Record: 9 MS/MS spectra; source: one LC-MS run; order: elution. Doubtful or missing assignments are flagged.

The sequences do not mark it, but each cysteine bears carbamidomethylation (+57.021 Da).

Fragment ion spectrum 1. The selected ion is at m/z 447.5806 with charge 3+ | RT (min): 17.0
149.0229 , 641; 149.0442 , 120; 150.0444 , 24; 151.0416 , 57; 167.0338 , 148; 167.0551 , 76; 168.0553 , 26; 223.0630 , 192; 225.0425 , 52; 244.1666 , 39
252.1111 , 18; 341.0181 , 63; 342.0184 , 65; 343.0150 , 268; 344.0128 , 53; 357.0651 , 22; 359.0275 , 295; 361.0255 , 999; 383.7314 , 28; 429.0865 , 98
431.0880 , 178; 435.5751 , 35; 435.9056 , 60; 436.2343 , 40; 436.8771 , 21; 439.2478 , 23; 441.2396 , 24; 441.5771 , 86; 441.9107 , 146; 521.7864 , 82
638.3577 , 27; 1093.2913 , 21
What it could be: {"QGLFEKHEKPK": "good, 90%"}
Molecular formula: C61H97N17O17
Fragment ions: 244.1666 (y2), 638.3577 (y5), 383.7314 (y6^2+), 521.7864 (y8^2+), 439.2478 (y7-H2O^2+), 441.5771 (precursor-H2O^3+), 441.9107 (precursor-NH3^3+)

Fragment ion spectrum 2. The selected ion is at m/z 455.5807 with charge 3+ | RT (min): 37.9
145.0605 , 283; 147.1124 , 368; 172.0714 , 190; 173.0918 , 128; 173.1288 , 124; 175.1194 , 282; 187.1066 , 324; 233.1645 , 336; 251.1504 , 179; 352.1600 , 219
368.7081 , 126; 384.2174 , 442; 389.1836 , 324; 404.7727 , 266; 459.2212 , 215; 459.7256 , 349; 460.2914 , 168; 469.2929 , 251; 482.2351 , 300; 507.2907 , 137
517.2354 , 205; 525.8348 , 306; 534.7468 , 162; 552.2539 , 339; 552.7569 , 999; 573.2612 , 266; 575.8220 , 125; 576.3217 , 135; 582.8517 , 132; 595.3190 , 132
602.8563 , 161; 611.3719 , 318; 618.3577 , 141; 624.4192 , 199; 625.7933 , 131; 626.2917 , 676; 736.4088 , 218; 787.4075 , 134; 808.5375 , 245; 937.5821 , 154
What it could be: {"DVHLLNSARPDK": "good, 90%"}
Molecular formula: C58H97N19O19
Fragment ions: 147.1124 (y1), 787.4075 (y7), 507.2907 (y9^2+), 575.8220 (y10^2+), 384.2174 (y10^3+), 352.1600 (b3), 187.1066 (a2), 576.3217 (y10^2+ M+1)

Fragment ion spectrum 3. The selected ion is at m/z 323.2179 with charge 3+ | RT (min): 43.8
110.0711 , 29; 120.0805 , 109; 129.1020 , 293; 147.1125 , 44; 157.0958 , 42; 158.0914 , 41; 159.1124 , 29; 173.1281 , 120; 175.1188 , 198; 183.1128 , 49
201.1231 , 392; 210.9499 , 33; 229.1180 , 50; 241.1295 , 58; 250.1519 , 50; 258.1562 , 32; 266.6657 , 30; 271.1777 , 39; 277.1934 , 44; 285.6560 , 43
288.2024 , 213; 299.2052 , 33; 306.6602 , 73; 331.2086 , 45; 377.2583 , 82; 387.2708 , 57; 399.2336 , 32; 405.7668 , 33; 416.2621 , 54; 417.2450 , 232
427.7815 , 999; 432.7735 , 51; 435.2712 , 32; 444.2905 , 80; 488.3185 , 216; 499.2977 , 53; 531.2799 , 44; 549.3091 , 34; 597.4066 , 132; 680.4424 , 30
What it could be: {"LTRPLVLR": "firm, 99%"}
Molecular formula: C44H82N14O10; From protein: Copine-3 (Cpne3, G3I9G3)
Fragment ions: 175.1188 (y1), 288.2024 (y2), 387.2708 (y3), 597.4066 (y5), 299.2052 (y5^2+), 377.2583 (y6^2+), 427.7815 (y7^2+), 680.4424 (b6), 158.0914 (y1-NH3), 271.1777 (y2-NH3), 258.1562 (internal TR)

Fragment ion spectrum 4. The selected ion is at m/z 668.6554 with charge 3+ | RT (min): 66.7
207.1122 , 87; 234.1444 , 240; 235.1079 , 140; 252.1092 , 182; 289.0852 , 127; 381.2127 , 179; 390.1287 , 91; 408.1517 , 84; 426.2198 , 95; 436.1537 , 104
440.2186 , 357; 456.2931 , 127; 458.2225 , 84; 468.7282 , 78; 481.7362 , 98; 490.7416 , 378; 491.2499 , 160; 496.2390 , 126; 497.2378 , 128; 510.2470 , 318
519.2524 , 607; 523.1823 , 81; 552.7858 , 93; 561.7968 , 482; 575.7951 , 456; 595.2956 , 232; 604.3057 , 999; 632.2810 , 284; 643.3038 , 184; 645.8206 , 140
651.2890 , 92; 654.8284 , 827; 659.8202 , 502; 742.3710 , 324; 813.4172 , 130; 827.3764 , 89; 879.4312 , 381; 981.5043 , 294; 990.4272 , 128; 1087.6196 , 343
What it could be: {"GGGQVITSYCPANNEPIAR": "tentative, 60%"}
Fragment ions: 456.2931 (y4), 813.4172 (y7), 981.5043 (y9), 491.2499 (y9^2+)

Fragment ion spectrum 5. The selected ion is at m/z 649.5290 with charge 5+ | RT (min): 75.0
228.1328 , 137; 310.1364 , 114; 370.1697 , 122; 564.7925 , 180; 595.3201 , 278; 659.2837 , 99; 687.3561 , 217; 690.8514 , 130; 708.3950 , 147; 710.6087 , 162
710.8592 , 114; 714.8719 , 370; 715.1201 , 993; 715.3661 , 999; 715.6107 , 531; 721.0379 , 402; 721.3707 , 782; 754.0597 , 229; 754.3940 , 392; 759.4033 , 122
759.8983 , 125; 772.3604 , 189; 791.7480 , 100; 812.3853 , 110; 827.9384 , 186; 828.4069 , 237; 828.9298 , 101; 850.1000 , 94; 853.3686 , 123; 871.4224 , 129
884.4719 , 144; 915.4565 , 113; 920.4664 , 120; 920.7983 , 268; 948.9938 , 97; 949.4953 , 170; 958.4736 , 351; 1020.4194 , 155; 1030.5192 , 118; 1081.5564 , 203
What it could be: {"ATGGTPPDSSLVTYELHSRPEQDKFLQAAK": "good, 90%"}
Molecular formula: C142H223N39O48; From protein: Dynactin subunit 2 (Dctn2, A0A9J7F1K3)
Fragment ions: 759.4033 (y13^2+), 827.9384 (y14^2+), 884.4719 (y15^2+), 948.9938 (y16^2+), 1030.5192 (y17^2+), 687.3561 (y17^3+), 721.0379 (y18^3+), 754.0597 (y19^3+), 791.7480 (y20^3+), 920.4664 (y24^3+), 370.1697 (b5-H2O), 853.3686 (b10-H2O), 310.1364 (internal PPD), 721.3707 (y18^3+ M+1), 754.3940 (y19^3+ M+1), 759.8983 (y13^2+ M+1), 920.7983 (y24^3+ M+1), 949.4953 (y16^2+ M+1)

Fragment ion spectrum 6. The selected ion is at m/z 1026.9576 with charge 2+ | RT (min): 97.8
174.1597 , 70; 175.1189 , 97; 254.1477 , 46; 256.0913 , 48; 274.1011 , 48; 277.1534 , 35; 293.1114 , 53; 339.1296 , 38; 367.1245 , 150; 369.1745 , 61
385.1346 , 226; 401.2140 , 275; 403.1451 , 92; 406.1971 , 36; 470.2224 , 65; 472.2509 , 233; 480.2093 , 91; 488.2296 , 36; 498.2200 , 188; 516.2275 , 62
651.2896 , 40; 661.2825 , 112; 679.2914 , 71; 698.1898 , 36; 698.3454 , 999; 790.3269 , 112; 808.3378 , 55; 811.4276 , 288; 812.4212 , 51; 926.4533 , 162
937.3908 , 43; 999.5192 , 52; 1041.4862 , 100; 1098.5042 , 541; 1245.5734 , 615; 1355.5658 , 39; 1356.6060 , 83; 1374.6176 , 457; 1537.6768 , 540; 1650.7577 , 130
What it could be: {"EDGTLYEFGDDIPEAPER": "firm, 99%"}
Molecular formula: C89H129N21O35
Fragment ions: 175.1189 (y1), 401.2140 (y3), 472.2509 (y4), 698.3454 (y6), 811.4276 (y7), 926.4533 (y8), 1041.4862 (y9), 1098.5042 (y10), 1245.5734 (y11), 1374.6176 (y12), 1537.6768 (y13), 1650.7577 (y14), 403.1451 (b4), 516.2275 (b5), 679.2914 (b6), 808.3378 (b7), 1355.5658 (b12), 1356.6060 (y12-H2O), 385.1346 (b4-H2O), 498.2200 (b5-H2O), 661.2825 (b6-H2O), 790.3269 (b7-H2O), 937.3908 (b8-H2O), 274.1011 (a3), 277.1534 (internal LY), 293.1114 (internal YE), 406.1971 (internal LYE)

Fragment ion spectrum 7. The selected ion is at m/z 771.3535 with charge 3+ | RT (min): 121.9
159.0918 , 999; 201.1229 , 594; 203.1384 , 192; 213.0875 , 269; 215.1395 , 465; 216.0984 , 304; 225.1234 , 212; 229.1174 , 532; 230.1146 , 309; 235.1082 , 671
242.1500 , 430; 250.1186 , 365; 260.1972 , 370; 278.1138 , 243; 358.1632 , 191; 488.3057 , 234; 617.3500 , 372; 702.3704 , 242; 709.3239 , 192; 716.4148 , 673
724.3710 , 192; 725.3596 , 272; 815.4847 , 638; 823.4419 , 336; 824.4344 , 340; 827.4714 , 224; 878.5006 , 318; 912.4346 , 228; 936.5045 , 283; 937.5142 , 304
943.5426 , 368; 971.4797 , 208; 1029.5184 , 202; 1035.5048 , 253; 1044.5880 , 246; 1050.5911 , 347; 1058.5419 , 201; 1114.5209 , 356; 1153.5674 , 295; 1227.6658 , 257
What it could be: {"DFNDSSQDPDFTQVVELDLK": "good, 90%"}
Molecular formula: C100H150N24O39
Fragment ions: 260.1972 (y2), 488.3057 (y4), 617.3500 (y5), 716.4148 (y6), 815.4847 (y7), 943.5426 (y8), 1044.5880 (y9), 702.3704 (y12^2+), 235.1082 (a2)

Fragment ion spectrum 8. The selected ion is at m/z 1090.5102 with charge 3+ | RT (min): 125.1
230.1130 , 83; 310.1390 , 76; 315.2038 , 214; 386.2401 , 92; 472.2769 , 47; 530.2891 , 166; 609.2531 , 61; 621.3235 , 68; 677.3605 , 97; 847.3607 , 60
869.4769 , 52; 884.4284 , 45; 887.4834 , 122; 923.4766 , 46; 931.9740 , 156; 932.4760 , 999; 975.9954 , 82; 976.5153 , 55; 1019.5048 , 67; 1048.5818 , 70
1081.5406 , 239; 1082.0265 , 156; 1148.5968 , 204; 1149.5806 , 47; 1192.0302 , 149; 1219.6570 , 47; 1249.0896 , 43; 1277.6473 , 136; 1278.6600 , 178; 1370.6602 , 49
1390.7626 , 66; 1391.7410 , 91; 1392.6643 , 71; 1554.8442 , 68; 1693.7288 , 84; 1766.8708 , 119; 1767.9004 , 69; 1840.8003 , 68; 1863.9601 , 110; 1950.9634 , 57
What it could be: {"SASLLSSQLPTSGSLFGDEDEEDNLFGSAPAK": "good, 90%"}
Molecular formula: C140H217N35O55; From protein: WASH complex subunit 2 (Washc2, Q91Y25)
Fragment ions: 315.2038 (y3), 386.2401 (y4), 530.2891 (y6), 677.3605 (y7), 1019.5048 (y10), 1693.7288 (y16), 847.3607 (y16^2+), 1840.8003 (y17), 1192.0302 (y23^2+), 472.2769 (b5), 887.4834 (b9), 869.4769 (b9-H2O)

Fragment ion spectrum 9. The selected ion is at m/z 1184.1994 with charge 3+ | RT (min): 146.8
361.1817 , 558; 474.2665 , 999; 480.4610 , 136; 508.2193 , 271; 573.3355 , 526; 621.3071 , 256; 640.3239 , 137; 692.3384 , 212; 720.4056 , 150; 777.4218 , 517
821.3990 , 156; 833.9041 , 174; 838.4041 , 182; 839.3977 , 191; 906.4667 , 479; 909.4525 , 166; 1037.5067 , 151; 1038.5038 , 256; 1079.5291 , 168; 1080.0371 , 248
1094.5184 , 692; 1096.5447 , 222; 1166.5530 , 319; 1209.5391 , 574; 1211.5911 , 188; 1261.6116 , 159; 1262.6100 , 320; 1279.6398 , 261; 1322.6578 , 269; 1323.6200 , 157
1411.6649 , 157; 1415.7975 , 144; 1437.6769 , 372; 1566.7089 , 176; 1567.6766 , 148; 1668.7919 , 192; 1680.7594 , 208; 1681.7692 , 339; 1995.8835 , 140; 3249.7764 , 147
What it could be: {"QPPMALAEAEQLM[+15.9949]EEWNEDLDGMEGFVLEGR": "firm, 98%"}
Molecular formula: C152H232N38O54S3
Fragment ions: 361.1817 (y3), 474.2665 (y4), 573.3355 (y5), 720.4056 (y6), 777.4218 (y7), 906.4667 (y8), 1037.5067 (y9), 1094.5184 (y10), 1209.5391 (y11), 1322.6578 (y12), 1437.6769 (y13), 1566.7089 (y14), 1680.7594 (y15), 1995.8835 (y17), 838.4041 (b8), 909.4525 (b9), 1038.5038 (b10), 1166.5530 (b11), 1279.6398 (b12), 508.2193 (b5-NH3), 621.3071 (b6-NH3), 692.3384 (b7-NH3), 821.3990 (b8-NH3), 1261.6116 (b12-H2O), 1262.6100 (b12-NH3), 1681.7692 (y15 M+1)

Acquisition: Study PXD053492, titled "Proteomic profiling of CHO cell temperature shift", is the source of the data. The sample comes from Cricetulus griseus. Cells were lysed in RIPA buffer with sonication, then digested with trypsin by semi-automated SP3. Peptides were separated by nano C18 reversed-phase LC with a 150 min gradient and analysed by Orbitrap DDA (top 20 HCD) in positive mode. The sample: strain: CHO-K1 (monoclonal antibody producing); material: cells; medium: SFM-II; treatment: 37 °C (no shift). The proteins underwent trypsin digestion. Instrument and fragmentation method: Orbitrap Eclipse, HCD.